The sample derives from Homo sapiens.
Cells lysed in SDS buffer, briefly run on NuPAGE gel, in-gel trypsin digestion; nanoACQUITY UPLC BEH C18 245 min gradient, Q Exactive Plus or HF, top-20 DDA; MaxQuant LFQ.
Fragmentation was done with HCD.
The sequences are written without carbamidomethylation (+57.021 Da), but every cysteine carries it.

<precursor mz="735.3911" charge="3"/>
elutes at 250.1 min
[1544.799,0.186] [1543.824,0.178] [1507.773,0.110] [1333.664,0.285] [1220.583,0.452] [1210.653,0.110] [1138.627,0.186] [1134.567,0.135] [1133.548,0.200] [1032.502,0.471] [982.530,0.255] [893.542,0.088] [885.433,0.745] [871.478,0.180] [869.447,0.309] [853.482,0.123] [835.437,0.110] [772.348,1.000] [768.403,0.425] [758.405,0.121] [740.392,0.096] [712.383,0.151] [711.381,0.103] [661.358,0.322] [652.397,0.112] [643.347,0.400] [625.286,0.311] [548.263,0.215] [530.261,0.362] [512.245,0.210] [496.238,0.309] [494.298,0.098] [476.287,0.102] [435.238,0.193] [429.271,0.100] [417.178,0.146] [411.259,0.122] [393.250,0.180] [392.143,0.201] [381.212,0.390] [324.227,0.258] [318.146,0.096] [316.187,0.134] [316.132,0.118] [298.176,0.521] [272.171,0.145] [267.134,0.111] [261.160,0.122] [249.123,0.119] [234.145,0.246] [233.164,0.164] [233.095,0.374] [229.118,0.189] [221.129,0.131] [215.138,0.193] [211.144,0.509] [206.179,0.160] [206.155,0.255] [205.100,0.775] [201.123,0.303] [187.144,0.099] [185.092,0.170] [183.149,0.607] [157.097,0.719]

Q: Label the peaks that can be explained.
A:
| m/z | ion |
|---|---|
| 183.149 | int IP-CO |
| 187.144 | int TL-CO |
| 201.123 | int LS |
| 205.100 | a(2) |
| 211.144 | int IP |
| 215.138 | int TL |
| 221.129 | int TF-CO |
| 233.095 | b(2) |
| 233.164 | int FL-CO |
| 234.145 | y(2) |
| 249.123 | int TF |
| 261.160 | int FL |
| 298.176 | int TTL-H2O |
| 316.132 | b(3)-H2O |
| 316.187 | int TTL |
| 324.227 | int LIP |
| 381.212 | y(3) |
| 392.143 | int FED |
| 411.259 | int PILS |
| 417.178 | b(4)-H2O |
| 429.271 | int TTLI |
| 496.238 | y(4) |
| 530.261 | b(5)-H2O |
| 625.286 | y(5) |
| 643.347 | b(6)-H2O |
| 661.358 | b(6) |
| 740.392 | b(7)-H2O |
| 758.405 | b(7) |
| 772.348 | y(6) |
| 853.482 | b(8)-H2O |
| 885.433 | y(7) |
| 1032.502 | y(8) |
| 1133.548 | y(9) |
| 1220.583 | y(10) |
| 1333.664 | y(11) |

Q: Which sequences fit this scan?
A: TMTTLIPILSTFLFEDFSK
ID confidence: near certain